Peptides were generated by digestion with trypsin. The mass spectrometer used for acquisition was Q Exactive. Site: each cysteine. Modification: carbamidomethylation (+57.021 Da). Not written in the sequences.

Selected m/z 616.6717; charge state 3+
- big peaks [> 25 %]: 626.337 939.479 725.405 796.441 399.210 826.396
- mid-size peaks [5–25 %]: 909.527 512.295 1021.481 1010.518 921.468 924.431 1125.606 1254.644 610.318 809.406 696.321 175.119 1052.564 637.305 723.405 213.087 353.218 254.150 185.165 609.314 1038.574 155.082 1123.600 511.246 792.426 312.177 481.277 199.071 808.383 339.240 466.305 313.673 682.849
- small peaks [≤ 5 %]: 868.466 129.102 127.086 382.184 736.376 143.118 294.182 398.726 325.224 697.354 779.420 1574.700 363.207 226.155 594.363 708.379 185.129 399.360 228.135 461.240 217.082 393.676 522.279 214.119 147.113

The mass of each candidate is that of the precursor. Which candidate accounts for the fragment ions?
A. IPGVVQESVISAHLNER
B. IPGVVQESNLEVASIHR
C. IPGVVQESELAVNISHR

The answer is IPGVVQESELAVNISHR, option C. For the b and y ions, the match counts are 7 for A, 9 for B and 20 for C.

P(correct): 99%
Fragment ions:
  127.086 internal PG-CO
  155.082 internal PG
  175.119 y1
  185.129 internal LA
  199.071 internal ES-H2O
  214.119 internal VN
  217.082 internal ES
  228.135 internal VQ
  254.150 internal PGV
  312.177 y2
  313.673 y5++
  353.218 internal PGVV
  363.207 y6++
  382.184 y3-NH3
  398.726 y7++
  399.210 y3
  466.305 b5
  481.277 internal PGVVQ
  512.295 y4
  594.363 b6
  609.314 y5-NH3
  610.318 internal PGVVQE
  626.337 y5
  682.849 y12-H2O++
  708.379 y6-NH3
  723.405 b7
  725.405 y6
  779.420 y7-NH3
  792.426 b8-H2O
  796.441 y7
  909.527 y8
  921.468 b9-H2O
  939.479 b9
  1038.574 y9
  1052.564 b10
  1123.600 b11
  1125.606 y10
  1254.644 y11